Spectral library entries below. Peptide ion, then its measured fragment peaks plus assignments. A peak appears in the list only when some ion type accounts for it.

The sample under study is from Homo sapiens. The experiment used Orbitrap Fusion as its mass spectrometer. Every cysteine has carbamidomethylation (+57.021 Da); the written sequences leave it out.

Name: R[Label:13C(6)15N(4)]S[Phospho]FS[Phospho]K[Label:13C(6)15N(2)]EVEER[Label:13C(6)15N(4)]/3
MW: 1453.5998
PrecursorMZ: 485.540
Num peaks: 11
185.127 33 y(1)
314.170 56 y(2)
343.661 15 b(5)-H3PO4²⁺
383.206 17 b(3)-H3PO4
408.181 23 b(6)-H3PO4²⁺
425.201 12 y(3)-H2O
443.212 67 y(3)
452.882 48 p-H3PO4³⁺
542.281 100 y(4)
653.311 27 y(5)-H2O
671.323 71 y(5)
Est. probability: 99%

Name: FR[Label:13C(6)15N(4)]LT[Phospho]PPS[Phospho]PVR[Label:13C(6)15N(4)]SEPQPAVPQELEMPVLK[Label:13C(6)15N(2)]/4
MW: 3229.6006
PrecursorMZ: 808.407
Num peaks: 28
137.115 12 y(1)-H2O
155.126 8 y(1)
169.096 13 internal PA
226.117 34 internal PQ
268.210 9 y(2)
355.161 19 internal EPQ
464.331 32 y(4)
510.305 100 b(4)-H3PO4
587.817 9 y(10)-NH3²⁺
595.373 14 y(5)
596.330 62 y(10)²⁺
608.285 23 b(4)
724.413 13 y(6)
725.368 9 b(12)-H3PO4²⁺
728.328 14 internal PQELEM
774.352 25 b(12)²⁺
837.493 16 y(7)
837.914 24 b(14)-H3PO4²⁺
838.427 11 b(14)-H3PO4²⁺ M+1
871.409 8 b(7)-H3PO4
886.905 61 b(14)²⁺
921.960 21 b(16)-H3PO4²⁺
966.538 26 y(8)
970.950 17 b(16)²⁺
1020.484 15 b(17)²⁺
1165.526 10 b(9)
1191.650 70 y(10)
1432.686 8 b(24)²⁺
Est. probability: 95%